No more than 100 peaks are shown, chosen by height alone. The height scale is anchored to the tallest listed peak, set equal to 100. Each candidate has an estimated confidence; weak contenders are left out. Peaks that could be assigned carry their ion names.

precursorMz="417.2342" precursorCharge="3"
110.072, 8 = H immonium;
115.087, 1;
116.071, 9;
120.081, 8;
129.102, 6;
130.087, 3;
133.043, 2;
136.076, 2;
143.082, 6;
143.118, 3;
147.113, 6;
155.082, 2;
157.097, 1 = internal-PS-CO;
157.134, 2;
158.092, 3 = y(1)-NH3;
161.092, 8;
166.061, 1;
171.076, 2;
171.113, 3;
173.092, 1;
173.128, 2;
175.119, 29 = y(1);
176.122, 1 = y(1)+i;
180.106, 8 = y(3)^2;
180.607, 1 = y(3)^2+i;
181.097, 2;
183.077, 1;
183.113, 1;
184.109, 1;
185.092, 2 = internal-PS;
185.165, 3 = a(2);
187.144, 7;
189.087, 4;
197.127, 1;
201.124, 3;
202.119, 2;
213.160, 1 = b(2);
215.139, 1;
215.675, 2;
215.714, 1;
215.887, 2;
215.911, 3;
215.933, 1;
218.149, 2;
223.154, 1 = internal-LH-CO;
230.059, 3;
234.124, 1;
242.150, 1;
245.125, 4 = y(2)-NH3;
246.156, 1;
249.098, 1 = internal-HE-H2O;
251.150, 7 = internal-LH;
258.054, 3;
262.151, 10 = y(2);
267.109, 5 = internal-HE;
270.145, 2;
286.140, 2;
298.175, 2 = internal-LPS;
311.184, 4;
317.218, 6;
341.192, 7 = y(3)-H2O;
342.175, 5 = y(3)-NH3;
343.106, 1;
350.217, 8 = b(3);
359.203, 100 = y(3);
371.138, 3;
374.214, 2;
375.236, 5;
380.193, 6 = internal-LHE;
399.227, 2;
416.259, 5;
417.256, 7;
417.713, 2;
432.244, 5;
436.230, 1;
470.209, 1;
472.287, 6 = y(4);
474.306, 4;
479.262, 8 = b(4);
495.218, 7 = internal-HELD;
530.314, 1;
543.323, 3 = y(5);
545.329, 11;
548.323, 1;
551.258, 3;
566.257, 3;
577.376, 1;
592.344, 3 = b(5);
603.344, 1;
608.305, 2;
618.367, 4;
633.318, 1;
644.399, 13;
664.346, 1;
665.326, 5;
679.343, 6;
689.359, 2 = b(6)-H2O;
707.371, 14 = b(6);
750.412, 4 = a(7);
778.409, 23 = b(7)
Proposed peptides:
- VLHELDALPSR, probability 99%
PTMs: none
Chemical formula: C55H92N16O17
Theoretical neutral mass: 1248.6826 Da
Intensity explained: 57%
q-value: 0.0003
Source protein: Glutamate decarboxylase (LOC100831298, I1GNX4)
Position in protein: 442-452
Precursor neutral mass: 1248.681 Da

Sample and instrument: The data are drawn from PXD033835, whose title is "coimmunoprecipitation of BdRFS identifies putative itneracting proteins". The sample material stems from Brachypodium distachyon. Sample details: material: leaf; health: healthy; extract: co-immunoprecipitation eluate, in-gel trypsin digest. The protein sample was treated with trypsin for digestion. Instrument = Q Exactive HF. Fragments with a clear isotope pattern were recalculated as singly charged ions.